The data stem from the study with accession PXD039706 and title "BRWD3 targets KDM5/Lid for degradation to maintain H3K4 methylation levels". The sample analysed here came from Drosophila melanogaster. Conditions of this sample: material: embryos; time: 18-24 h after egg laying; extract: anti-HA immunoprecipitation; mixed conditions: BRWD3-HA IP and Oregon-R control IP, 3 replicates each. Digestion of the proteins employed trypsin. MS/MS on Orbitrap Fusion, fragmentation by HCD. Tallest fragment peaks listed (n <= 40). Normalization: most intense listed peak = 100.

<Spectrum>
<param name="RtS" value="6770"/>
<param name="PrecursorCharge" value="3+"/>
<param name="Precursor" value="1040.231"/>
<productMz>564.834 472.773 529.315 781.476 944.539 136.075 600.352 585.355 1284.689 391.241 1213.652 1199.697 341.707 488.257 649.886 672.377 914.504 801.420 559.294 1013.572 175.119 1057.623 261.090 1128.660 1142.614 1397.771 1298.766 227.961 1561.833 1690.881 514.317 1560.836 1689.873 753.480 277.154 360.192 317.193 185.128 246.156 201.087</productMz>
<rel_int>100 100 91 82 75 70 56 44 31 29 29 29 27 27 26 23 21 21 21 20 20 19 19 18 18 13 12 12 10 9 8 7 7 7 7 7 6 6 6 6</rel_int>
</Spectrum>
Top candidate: [+229.1629]-VGAGAPVYLAAVMEYLAAEVLELAGNAAR 0.99
Formula: C138[13C]4H229N34[15N]O41S | Theoretical neutral mass: 3117.6735 Da | Matched intensity: 61% | Precursor neutral mass: 3117.671 Da | Order taken from the database: V1-G4, P6-V7, G25-N26
Fragment annotation:
m/z 136.075: immonium Y
m/z 175.119: y1
m/z 185.128: internal LA
m/z 201.087: internal AE
m/z 246.156: y2
m/z 261.090: internal ME
m/z 277.154: internal YL
m/z 317.193: y3
m/z 360.192: internal PVY
m/z 488.257: y5
m/z 514.317: b4
m/z 559.294: y6
m/z 585.355: b5
m/z 672.377: y7
m/z 753.480: a7
m/z 781.476: b7
m/z 801.420: y8
m/z 914.504: y9
m/z 944.539: b8
m/z 1013.572: y10
m/z 1057.623: b9
m/z 1128.660: b10
m/z 1142.614: y11
m/z 1199.697: b11
m/z 1213.652: y12
m/z 1284.689: y13
m/z 1298.766: b12
m/z 1397.771: y14
m/z 1560.836: y15
m/z 1561.833: y15 isotope
m/z 1689.873: y16
m/z 1690.881: y16 isotope